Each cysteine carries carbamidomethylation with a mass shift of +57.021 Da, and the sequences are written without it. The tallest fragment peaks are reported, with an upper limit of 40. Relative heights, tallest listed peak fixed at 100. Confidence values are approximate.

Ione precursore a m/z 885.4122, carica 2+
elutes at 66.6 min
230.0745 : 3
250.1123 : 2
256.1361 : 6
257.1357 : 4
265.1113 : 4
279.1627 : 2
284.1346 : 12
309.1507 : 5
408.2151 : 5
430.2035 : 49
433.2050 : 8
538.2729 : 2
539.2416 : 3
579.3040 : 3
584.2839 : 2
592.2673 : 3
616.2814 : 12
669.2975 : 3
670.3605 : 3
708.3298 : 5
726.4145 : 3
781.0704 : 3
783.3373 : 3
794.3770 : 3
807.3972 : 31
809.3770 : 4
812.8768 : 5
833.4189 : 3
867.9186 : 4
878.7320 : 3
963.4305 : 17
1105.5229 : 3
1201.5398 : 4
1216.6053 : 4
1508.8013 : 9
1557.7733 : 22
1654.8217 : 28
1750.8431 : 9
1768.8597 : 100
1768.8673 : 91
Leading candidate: VVHGEDAVPYSWPWQ (prob. 70%)
Neutral mass: 1768.810 Da
Fragment matches: y3 = 430.2035 | y4 = 616.2814 | y7 = 963.4305 | b7 = 708.3298 | b8 = 807.3972

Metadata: The sample was digested using trypsin.